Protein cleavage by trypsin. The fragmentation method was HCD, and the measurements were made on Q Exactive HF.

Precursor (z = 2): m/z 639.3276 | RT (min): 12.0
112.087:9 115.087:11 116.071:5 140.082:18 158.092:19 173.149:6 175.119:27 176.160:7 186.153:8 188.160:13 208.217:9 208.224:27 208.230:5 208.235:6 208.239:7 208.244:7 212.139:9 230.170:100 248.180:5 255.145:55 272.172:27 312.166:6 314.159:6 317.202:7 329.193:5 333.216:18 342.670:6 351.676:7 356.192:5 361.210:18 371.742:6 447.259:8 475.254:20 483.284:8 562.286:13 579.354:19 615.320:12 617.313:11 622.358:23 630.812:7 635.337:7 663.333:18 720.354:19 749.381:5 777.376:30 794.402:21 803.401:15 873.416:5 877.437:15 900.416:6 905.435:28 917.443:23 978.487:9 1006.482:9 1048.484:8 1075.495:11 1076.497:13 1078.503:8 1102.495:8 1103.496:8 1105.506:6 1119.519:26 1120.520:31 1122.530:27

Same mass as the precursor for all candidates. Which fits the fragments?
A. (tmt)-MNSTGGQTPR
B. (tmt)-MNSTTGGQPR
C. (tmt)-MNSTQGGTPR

Option A: (tmt)-MNSTGGQTPR. b and y ions that find a matching peak: 13 for A, 10 for B and 11 for C.

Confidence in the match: almost certain, 99%
Annotation:
mz,ion
112.087,immonium R-NH3
158.092,y1-NH3
175.119,y1
230.170,intact tag
255.145,y2-NH3
272.172,y2
333.216,a1
356.192,y3-NH3
361.210,b1
447.259,a2
475.254,b2
562.286,b3
615.320,y6
630.812,precursor-NH3^2
635.337,a4
663.333,b4
720.354,b5
749.381,a6
777.376,b6
803.401,y8
877.437,a7
900.416,y9-NH3
905.435,b7
917.443,y9
978.487,a8
1006.482,b8